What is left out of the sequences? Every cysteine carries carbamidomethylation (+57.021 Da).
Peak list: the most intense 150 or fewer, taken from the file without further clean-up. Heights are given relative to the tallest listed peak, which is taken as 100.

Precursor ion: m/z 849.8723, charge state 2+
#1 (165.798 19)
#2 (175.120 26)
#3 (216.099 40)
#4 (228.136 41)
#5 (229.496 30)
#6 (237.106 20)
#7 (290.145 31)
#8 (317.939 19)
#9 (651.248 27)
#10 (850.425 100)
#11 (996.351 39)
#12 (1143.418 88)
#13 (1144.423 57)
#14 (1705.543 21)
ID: INTNIFETDDMDDR
Confidence in the match: highly likely, 90%
Other candidates: nothing close
Modified residues: none | Elemental formula: C69H107N19O29S | Monoisotopic mass: 1697.7203 Da | Explained intensity: 62% | Measured neutral mass: 1697.730 Da | Residues the ladder does not order: I1-N2, T3-I5, E7-D9, D10-D12
Identified fragments:
1143.418,y9
1144.423,y9 isotope
228.136,b2
216.099,internal-NT
996.351,y8
290.145,y2
651.248,y5
175.120,y1

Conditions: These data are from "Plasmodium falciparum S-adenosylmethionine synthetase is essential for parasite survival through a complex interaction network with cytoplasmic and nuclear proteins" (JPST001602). The sample: organism: Plasmodium falciparum; strain: NF54; extract: streptavidin pull-down of biotinylated proteins; method: nanoLC-MS/MS Orbitrap Exploris 480 DDA positive mode. Digest: trypsin. The data were collected using HCD fragmentation.